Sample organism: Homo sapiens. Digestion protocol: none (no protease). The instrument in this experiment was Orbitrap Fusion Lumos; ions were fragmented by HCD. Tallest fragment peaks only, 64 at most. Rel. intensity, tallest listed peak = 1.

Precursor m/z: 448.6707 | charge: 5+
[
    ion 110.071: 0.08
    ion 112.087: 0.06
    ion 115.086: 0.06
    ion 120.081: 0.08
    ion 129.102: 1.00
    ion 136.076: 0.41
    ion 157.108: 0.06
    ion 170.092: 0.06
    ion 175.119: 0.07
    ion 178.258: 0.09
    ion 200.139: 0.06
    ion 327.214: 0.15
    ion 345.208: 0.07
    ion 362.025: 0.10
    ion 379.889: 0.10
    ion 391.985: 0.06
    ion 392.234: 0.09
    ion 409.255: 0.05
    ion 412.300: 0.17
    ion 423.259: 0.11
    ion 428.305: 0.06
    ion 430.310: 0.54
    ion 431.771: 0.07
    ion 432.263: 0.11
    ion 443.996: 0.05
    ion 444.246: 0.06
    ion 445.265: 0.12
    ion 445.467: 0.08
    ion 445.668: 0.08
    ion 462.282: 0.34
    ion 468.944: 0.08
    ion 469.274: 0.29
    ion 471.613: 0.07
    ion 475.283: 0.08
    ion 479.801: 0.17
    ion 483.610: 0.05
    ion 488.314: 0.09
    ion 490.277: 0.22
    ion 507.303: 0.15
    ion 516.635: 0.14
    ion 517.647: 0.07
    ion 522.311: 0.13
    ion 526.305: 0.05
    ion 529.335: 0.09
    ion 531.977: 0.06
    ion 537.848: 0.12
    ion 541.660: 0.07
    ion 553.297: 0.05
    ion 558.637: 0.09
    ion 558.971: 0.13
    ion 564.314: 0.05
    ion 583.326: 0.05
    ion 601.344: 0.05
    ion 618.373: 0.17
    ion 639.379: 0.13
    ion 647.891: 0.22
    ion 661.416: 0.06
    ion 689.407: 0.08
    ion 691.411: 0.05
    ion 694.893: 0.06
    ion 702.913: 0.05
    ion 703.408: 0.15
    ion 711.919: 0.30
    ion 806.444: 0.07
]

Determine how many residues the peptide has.
18 residues long.

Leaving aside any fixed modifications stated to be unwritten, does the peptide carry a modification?
No.

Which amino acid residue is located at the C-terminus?
Arginine (R).

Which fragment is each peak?
y1 175.119, y6^2 431.771, y7^2 488.314, y8^2 537.848, y10^2 647.891, y10^3 432.263, y11^2 711.919, y12^3 517.647, b3 327.214, b4 490.277, b5 618.373, b6 689.407, b6^2 345.208, b7^2 409.255, b10^2 583.326, y1-H2O 157.108, y6-NH3^2 423.259, y7-NH3^2 479.801, y8-NH3^2 529.335, y10-NH3^2 639.379, y11-NH3^2 703.408, b5-NH3 601.344, a4 462.282, a6 661.416, parent-NH3^5 445.265, imm. R-NH3 112.087, imm. Y 136.076, parent-NH3^5 isotope 445.467, parent-NH3^5 2nd isotope 445.668

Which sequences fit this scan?
1. RLGYKAKQGYVIYRIRVR, probability 0.99

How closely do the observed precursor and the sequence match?
The m/z should be 448.6718 in theory, so the error is -2.4 ppm.

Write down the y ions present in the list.
y1, y6, y7, y8, y10, y11 and y12.